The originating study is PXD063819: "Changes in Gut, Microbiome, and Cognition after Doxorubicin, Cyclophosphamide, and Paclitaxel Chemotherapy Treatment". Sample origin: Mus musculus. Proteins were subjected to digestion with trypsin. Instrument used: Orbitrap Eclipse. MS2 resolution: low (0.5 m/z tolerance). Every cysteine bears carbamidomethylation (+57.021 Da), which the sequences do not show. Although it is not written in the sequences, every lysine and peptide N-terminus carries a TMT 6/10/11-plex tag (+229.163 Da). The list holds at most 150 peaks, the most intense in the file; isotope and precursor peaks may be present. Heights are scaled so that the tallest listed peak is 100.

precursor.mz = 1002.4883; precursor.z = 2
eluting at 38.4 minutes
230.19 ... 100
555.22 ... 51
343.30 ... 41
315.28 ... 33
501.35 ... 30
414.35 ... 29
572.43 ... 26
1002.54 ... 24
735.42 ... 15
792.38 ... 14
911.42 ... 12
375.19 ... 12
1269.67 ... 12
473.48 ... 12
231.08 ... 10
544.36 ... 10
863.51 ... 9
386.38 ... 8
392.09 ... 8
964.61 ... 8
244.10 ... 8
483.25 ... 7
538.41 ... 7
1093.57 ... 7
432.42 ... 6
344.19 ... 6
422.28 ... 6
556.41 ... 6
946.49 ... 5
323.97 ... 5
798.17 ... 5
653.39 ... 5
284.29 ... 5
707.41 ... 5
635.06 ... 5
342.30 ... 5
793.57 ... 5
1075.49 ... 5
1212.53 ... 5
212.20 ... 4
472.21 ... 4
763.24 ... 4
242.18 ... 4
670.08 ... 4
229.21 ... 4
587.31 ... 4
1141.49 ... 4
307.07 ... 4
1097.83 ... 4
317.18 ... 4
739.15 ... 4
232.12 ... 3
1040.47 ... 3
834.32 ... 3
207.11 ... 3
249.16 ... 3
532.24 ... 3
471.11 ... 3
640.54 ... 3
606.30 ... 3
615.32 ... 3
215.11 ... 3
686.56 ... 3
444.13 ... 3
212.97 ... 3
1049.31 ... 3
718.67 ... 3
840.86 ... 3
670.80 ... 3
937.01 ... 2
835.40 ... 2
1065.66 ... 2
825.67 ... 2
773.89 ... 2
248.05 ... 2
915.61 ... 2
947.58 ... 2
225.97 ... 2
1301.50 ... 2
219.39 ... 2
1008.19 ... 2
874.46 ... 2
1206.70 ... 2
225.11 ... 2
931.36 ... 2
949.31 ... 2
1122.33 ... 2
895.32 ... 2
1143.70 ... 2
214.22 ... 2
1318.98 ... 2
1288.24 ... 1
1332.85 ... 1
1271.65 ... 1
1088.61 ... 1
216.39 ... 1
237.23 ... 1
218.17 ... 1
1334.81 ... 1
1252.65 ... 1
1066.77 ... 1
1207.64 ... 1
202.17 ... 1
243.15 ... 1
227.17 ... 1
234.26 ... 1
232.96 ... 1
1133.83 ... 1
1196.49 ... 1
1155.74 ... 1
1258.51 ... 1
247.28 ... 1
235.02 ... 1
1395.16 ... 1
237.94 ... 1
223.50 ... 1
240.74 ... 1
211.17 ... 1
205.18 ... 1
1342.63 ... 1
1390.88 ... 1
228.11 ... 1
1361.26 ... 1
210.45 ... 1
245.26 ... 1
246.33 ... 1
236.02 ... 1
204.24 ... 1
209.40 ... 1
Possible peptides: {"LASAYGATELQDYCGR": "near certain"}
PTMs: only the fixed ones; Theoretical neutral mass: 2002.9621 Da; Mass error: -0.0 ppm; Bond coverage: 12 of 15; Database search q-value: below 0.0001; Order taken from the database: L10-D12, G15-R16
Fragment matches: y2 +GR = 232.12 | y3 +C = 392.09 | y4 +Y = 555.22 | y7 +LQD = 911.42 | y8 +E = 1040.47 | y9 +T = 1141.49 | y10 +A = 1212.53 | y11 +G = 1269.67 | b1 +L = 343.30 | b2 +A = 414.35 | b3 +S = 501.35 | b4 +A = 572.43 | b5 +Y = 735.42 | b6 +G = 792.38 | b7 +A = 863.51 | b8 +T = 964.61 | b9 +E = 1093.57 | y2-NH3 = 215.11 | y3-NH3 = 375.19 | b3-H2O = 483.25 | b8-H2O = 946.49 | b9-H2O = 1075.49 | a1 = 315.28 | a2 = 386.38 | a3 = 473.48 | a4 = 544.36 | a5 = 707.41 | y4+i = 556.41 | b6+i = 793.57 | b8-H2O+i = 947.58